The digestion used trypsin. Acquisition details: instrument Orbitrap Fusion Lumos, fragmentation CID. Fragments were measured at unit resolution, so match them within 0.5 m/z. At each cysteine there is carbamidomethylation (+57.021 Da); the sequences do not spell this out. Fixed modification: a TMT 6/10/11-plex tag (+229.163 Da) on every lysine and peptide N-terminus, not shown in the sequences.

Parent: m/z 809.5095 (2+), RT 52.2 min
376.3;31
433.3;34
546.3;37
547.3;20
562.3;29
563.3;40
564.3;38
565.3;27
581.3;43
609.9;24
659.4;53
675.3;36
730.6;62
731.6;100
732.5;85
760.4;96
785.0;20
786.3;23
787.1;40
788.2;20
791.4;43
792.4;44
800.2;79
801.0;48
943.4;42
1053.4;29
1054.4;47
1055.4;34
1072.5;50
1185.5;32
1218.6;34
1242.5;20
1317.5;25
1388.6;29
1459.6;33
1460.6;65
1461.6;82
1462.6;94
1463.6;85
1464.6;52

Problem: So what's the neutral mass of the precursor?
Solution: 1617.004 Da = 2 × (m/z − 1.00728).

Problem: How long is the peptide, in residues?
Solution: It contains 9 residues.

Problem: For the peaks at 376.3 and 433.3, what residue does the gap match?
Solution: Delta = 57.0; match: glycine (G) (residue mass 57.0).

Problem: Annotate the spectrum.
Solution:
376.3	y1
433.3	y2
546.3	y3
675.3	y4
581.3	y6^2+
1218.6	y7
609.9	y7^2+
1317.5	y8
659.4	y8^2+
943.4	b5
1072.5	b6
1242.5	b8
786.3	y5-H2O
800.2	p-H2O^2+

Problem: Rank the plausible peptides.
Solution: AVGKEELGK
Probability correct: 99%
Lower-ranked matches: nothing close

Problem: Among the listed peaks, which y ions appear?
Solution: y1, y2, y3, y4, y6, y7 and y8.

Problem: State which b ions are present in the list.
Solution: b5, b6 and b8.

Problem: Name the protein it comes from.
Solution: Hypoxia up-regulated protein 1 (HYOU1, Q9Y4L1, Homo sapiens), residues 399 to 407 (not unique: other genes encoding it, 1).

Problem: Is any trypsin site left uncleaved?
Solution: Count: 1. Location: after K4.